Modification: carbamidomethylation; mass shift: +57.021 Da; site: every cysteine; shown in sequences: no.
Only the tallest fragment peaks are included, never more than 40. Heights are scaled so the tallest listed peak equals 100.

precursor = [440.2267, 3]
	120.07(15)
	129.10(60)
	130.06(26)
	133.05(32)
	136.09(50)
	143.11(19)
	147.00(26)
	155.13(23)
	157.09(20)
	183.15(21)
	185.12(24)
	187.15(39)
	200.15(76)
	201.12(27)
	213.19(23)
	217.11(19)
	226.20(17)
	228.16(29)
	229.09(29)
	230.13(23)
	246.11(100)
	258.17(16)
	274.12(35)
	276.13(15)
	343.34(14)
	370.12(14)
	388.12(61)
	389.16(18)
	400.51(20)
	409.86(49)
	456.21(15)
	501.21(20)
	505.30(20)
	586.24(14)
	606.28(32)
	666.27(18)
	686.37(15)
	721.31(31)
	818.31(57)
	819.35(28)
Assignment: CLNIPDTTKEK
Assignment confidence: very high
PTMs: only the fixed ones
Chemical formula: C55H95N15O20S
Precursor mass error: -1.2 ppm
Matched intensity: 52%
Neutral mass: 1317.658 Da
Assignments:
129.10	y1-H2O
133.05	a1
147.00	y1
246.11	a2
258.17	y2-H2O
274.12	b2
276.13	y2
370.12	b3-H2O
388.12	b3
389.16	b3 M+1
409.86	y7++
501.21	b4
505.30	y4
606.28	y5
721.31	y6
818.31	y7
819.35	y7 M+1

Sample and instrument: Source organism: Plasmodium berghei anka. Sample conditions: strain: ANKA. Fragment masses are of low resolution, good to about 0.5 m/z.